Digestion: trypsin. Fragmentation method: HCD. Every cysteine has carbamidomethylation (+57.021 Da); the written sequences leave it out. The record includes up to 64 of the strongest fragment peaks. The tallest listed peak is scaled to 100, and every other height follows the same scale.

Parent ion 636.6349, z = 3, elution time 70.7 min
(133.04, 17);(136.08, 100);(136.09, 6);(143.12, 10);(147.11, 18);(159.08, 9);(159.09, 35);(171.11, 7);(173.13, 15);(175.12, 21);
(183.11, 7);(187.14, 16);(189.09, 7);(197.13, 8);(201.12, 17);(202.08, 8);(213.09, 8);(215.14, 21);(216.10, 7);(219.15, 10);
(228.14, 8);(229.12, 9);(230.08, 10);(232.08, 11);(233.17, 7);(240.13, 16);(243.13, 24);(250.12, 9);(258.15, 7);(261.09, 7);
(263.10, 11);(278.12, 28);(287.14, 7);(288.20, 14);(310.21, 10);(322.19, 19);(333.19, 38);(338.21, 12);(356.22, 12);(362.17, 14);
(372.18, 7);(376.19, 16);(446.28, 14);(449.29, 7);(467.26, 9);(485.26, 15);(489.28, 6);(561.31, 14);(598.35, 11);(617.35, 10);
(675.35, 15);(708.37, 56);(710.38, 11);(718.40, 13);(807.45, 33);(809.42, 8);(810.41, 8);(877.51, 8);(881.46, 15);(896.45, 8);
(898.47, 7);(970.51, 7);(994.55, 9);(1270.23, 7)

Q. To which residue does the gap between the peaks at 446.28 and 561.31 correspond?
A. With a residue mass of 115.03, aspartate (D) matches the gap of 115.03.

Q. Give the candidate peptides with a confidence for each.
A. GTVSSNYDNYVFDIWK
ID confidence: 0.99

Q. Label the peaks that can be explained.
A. {"147.11": "y1", "333.19": "y2", "446.28": "y3", "561.31": "y4", "708.37": "y5", "807.45": "y6", "970.51": "y7", "159.08": "b2", "258.15": "b3", "240.13": "b3-H2O", "362.17": "internal VFD", "376.19": "internal FDI", "136.08": "immonium Y", "159.09": "immonium W"}

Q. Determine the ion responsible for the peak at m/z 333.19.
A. At m/z 333.19: y2, corresponding to the last 2 residues (WK), charge 1+.